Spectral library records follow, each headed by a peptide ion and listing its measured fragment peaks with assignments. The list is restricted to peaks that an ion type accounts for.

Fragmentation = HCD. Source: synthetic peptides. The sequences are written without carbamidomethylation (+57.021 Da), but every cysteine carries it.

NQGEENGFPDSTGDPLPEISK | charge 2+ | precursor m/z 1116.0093
147.113 2 y1
226.081 1 b2-NH3
234.145 9 y2
243.109 5 b2
300.132 1 b3
347.228 5 y3
401.181 1 a4
429.171 5 b4
476.270 1 y4
558.218 7 b5
573.324 39 y5
655.233 2 b6-NH3
672.259 7 b6
712.252 6 b7-NH3
729.278 4 b7
783.464 32 y7
848.351 5 a8
858.336 6 b8-H2O
859.321 23 b8-NH3
876.349 34 b8
898.490 3 y8
955.513 9 y9
985.950 1 y19-H2O(2+)
986.442 2 y19-NH3(2+)
994.958 16 y19(2+)
1056.563 5 y10
1058.993 8 y20(2+)
1088.430 5 b10
1107.010 26 p-H2O(2+)
1107.494 49 p-NH3(2+)
1143.590 8 y11
1158.439 1 b11-NH3
1175.457 1 b11
1276.495 4 b12
1337.648 3 y13-H2O
1355.670 100 y13
1431.536 1 b14-NH3
1448.554 19 b14
1502.740 7 y14
1559.763 12 y15
1640.702 1 b16-H2O
1641.685 3 b16-NH3
1658.690 17 b16
1673.811 8 y16
1802.848 4 y17
1884.790 3 b18
1988.926 2 y19
Probability correct: 99%